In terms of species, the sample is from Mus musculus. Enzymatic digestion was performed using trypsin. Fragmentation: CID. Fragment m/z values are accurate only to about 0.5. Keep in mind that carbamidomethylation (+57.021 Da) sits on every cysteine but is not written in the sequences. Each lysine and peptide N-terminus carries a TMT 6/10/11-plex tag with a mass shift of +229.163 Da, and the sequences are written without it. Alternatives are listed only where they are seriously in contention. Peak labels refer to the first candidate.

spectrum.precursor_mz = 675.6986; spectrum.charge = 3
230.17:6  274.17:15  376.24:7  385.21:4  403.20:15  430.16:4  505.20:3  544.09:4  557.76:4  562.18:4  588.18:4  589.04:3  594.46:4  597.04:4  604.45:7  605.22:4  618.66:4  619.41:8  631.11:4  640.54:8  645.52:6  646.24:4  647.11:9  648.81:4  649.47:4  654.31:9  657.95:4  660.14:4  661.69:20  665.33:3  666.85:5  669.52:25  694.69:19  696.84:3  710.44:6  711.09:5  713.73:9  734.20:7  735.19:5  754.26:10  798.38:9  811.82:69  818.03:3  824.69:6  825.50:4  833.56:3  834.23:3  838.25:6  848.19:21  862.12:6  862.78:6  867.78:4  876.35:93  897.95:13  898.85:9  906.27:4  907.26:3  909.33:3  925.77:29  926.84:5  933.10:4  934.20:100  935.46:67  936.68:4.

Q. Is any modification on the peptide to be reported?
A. The answer is no.

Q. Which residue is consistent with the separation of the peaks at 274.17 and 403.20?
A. The residue matching the gap of 129.03 is glutamate (E), residue mass 129.04.

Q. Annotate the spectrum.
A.
- y2, 274.17
- y3, 403.20
- y8^2+, 594.46
- y11^2+, 798.38
- b2, 430.16
- b6, 909.33
- b9^2+, 754.26
- b10^2+, 811.82
- b11^2+, 876.35
- b12^2+, 925.77
- y3-H2O, 385.21

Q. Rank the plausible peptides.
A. AENMYAQIKDEVR
Confidence: confident, 99%

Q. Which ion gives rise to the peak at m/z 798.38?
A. That peak, m/z 798.38, is y11^2+: the last 11 residues (NMYAQIKDEVR), charge 2+.